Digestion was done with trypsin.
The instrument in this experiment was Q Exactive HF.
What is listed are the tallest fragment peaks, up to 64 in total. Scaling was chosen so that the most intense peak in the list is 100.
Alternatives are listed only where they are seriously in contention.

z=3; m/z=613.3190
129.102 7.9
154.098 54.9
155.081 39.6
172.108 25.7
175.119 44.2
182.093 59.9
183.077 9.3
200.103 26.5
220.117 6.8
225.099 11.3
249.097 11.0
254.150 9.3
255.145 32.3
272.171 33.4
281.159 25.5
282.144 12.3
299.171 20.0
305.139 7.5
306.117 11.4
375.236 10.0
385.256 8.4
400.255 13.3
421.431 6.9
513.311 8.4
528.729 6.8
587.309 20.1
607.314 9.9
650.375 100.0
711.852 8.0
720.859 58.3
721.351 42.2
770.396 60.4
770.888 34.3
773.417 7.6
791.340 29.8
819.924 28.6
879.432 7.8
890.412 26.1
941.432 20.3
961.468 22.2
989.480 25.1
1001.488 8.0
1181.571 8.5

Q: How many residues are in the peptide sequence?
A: 16 residues in total.

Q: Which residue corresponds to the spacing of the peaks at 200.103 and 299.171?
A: Difference 99.068, in line with valine (V) (residue mass 99.068).

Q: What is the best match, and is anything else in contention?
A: QAVVGNAYRNDHQLPR (confident, 99%)

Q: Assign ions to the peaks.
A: a2 = 172.108 | y1 = 175.119 | b2-H2O = 182.093 | b2-NH3 = 183.077 | b2 = 200.103 | y2-NH3 = 255.145 | y2 = 272.171 | b3-H2O = 281.159 | b3-NH3 = 282.144 | b3 = 299.171 | y3 = 385.256 | y4 = 513.311 | precursor-H2O(3+) = 607.314 | y5 = 650.375 | y12-H2O(2+) = 711.852 | y12(2+) = 720.859 | y13(2+) = 770.396 | y14(2+) = 819.924 | y7 = 879.432 | y9-NH3 = 1181.571

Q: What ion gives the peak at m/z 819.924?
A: The peak at m/z 819.924 is assigned to y14(2+), which represents the last 14 residues (VVGNAYRNDHQLPR), charge 2+.

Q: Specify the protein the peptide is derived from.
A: L-glutamine synthetase (SAMN04488557_3934, A0A1I7NWF5, Hyphomicrobium facile), residues 409 to 424.